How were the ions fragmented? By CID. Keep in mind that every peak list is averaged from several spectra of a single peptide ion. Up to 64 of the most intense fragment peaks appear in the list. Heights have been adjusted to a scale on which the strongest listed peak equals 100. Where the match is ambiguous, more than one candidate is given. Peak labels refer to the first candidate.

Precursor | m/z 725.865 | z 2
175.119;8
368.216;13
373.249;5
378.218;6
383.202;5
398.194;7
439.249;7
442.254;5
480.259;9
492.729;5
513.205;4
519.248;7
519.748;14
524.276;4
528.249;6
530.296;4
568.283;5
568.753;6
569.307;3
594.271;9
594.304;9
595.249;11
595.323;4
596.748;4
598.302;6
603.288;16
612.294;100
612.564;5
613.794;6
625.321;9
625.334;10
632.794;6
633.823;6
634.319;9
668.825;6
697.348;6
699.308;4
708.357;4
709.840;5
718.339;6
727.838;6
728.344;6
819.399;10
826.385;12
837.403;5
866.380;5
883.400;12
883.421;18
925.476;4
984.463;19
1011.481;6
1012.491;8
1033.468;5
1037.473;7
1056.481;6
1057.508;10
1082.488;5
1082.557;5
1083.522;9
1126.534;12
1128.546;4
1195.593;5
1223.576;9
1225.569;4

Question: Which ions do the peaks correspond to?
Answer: 175.119 is y1 | 378.218 is b5-18 | 383.202 is y3 | 398.194 is internal PAATG | 480.259 is y4 | 492.729 is y9^2 | 519.248 is y10-18^2 | 519.748 is y10-17^2 | 528.249 is y10^2 | 568.283 is b7 | 594.304 is y5 | 603.288 is y12-18^2 | 612.294 is y12^2 | 625.334 is b8 | 668.825 is y13^2 | 697.348 is y14^2 | 708.357 is b9-18 | 826.385 is y7 | 866.380 is y8-17 | 883.421 is y8 | 984.463 is y9 | 1037.473 is y10-18 | 1126.534 is y11 | 1223.576 is y12

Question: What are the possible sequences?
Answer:
  GGLPAATGTMNPAHR (almost certain)